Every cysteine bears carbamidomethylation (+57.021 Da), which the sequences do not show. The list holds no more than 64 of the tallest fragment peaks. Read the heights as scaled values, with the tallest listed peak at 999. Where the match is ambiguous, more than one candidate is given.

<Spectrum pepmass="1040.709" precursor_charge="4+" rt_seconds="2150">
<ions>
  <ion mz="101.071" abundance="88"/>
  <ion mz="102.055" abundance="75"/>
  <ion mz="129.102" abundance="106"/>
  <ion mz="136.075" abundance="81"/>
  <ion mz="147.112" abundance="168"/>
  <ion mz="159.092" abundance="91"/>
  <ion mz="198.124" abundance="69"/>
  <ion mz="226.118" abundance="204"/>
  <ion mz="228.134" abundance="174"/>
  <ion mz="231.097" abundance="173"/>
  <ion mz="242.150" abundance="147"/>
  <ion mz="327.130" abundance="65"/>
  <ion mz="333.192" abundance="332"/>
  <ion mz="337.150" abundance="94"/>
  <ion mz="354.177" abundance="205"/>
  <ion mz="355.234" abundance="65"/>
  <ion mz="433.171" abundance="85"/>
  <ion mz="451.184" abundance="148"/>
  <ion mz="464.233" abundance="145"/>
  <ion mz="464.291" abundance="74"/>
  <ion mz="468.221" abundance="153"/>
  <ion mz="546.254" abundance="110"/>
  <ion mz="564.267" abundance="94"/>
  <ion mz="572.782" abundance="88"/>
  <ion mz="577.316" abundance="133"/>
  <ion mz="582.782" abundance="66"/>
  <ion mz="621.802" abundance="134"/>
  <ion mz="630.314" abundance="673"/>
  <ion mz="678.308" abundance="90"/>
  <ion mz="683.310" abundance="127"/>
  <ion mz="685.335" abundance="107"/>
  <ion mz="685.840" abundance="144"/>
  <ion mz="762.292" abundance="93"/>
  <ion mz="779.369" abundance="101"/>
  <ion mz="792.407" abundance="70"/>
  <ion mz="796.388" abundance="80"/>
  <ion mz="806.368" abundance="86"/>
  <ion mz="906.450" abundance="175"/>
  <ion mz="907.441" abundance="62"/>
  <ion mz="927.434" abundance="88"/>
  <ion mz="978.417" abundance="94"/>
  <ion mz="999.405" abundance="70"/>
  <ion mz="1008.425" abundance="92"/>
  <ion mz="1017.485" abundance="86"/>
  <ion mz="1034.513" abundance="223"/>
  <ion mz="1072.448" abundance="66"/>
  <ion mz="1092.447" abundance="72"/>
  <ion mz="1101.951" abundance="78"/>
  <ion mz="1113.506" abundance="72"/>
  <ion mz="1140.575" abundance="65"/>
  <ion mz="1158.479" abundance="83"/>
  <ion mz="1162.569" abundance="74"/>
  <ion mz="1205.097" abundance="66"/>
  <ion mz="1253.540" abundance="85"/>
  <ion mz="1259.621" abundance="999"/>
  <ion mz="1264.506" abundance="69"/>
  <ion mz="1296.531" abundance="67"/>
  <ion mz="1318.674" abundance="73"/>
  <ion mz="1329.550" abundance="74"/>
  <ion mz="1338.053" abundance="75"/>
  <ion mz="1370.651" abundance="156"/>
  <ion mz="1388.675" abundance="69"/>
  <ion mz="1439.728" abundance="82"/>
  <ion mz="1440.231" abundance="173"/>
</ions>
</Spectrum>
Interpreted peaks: y1 (147.11), y2 (333.19), y3 (464.23), y4 (577.32), y6 (792.41), y7 (906.45), y8 (1034.51), y9 (1162.57), y10 (1259.62), y10(2+) (630.31), b4 (451.18), b5 (564.27), b6 (678.31), b7 (806.37), b9 (978.42), b11 (1253.54), b19(2+) (1072.45), y1-H2O (129.10), y8-NH3 (1017.49), y9-H2O(2+) (572.78), y10-NH3(2+) (621.80), y11-NH3 (1370.65), y11-H2O(2+) (685.34), b4-H2O (433.17), b5-H2O (546.25), b18-NH3(2+) (999.41), b20-NH3(2+) (1092.45), b23-NH3(2+) (1264.51), internal QP-CO (198.12), internal QP (226.12), internal LN (228.13), internal TE (231.10), internal QL (242.15), internal QPQ (354.18), internal PQQN (468.22), internal PQQNSQ (683.31), Q immonium (101.07), E immonium (102.06), Y immonium (136.08), W immonium (159.09), y11-H2O(2+)+i (685.84)
ID: YGTELNQGDM[+15.9949]KPPSYDSDEGNETEVQPQQNSQLMWK - high
Modified residues: oxidation on M10
Formula: C175H263N47O67S2
Monoisotopic mass: 4158.8059 Da
Intensity explained: 78%
Bonds covered: 16 of 35
Source protein: Striatin (STRN, O43815)
Protein's organism: Homo sapiens
Precursor neutral mass: 4158.807 Da

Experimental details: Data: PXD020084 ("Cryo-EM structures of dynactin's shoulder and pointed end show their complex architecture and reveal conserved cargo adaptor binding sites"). The sample comes from Homo sapiens. Structural study of the dynactin complex combining cryo-EM with crosslinking mass spectrometry to build models of the shoulder and pointed end. Purified dynactin was crosslinked with BS3, digested, and crosslinked peptides were enriched by strong cation exchange and size exclusion chromatography fractionation before LC-MS/MS; crosslinks support subunit assignment. Purified dynactin crosslinked with BS3, acetone precipitated, reduced, alkylated, Lys-C/trypsin digested; crosslinks enriched by SCX or peptide SEC fractionation; nanoLC on 50 cm EASY-Spray column, Orbitrap Fusion Lumos data-dependent acquisition. Sample details: run type: fraction series; material: purified dynactin complex from brain; treatment: BS3 crosslinking; dose: 1.5 mM BS3; time: 2 hours crosslinking at 4 °C; extract: peptide size exclusion crosslink enrichment; fraction: SEC fraction 10. Cleaved with trypsin. What were the spectra measured on? Orbitrap Fusion Lumos.